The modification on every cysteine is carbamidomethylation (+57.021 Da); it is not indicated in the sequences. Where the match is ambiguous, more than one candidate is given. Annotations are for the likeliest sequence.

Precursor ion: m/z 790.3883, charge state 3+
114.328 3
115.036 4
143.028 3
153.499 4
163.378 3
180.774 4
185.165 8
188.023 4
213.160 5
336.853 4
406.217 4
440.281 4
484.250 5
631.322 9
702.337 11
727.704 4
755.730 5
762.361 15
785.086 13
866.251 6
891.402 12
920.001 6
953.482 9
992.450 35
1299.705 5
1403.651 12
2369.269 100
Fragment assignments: 185.165 = a2, 213.160 = b2, 484.250 = y4, 631.322 = y5, 702.337 = y12++, 762.361 = y6, 891.402 = y7, 992.450 = y8, 1403.651 = y12
Suggested sequence: VLMASTSYLPSQVTEMFNQGR[Label:13C(6)15N(4)] (90%)
Elemental formula: C96[13C]6H163N23[15N]4O33S2
Precursor mass error: -0.0 ppm
Backbone bonds with an ion: 7 of 20
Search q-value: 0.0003
Observed mass: 2368.143 Da
Order not shown by the fragments: V1-L2, M3-L9, P10-V13, N18-R21

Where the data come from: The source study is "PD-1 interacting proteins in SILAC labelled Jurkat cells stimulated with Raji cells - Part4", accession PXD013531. Sample: Homo sapiens. Peptides were generated by digestion with trypsin. Which instrument? Orbitrap Fusion Lumos. Note that fragments of known charge are reported as if singly charged.